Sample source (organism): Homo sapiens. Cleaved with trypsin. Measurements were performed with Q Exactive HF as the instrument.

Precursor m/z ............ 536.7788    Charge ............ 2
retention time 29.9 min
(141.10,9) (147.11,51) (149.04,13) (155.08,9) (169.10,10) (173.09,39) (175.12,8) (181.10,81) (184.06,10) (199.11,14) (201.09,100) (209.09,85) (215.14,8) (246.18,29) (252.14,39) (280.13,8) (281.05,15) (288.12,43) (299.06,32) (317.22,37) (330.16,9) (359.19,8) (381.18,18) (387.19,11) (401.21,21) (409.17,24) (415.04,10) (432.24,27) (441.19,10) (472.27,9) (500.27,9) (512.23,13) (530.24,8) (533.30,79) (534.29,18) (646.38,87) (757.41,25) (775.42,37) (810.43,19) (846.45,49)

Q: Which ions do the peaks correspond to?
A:
* 141.10 = PA-CO internal
* 147.11 = y1+
* 169.10 = PA internal
* 173.09 = AE-CO internal
* 199.11 = a2+
* 201.09 = AE internal
* 209.09 = b2-H2O+
* 215.14 = LT internal
* 246.18 = y2+
* 280.13 = b3-H2O+
* 288.12 = TDA internal
* 317.22 = y3+
* 330.16 = LTD internal
* 409.17 = b4-H2O+
* 432.24 = y4+
* 533.30 = y5+
* 646.38 = y6+
* 757.41 = y7-H2O+
* 775.42 = y7+
* 846.45 = y8+

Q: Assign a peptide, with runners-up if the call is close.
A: EPAELTDAVK (confidence 0.99)

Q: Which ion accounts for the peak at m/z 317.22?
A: The peak at m/z 317.22 is assigned to y3+, which represents the last 3 residues (AVK), charge 1+.

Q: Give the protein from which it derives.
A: Prostate-specific antigen (KLK3, P07288), residues 128 to 137.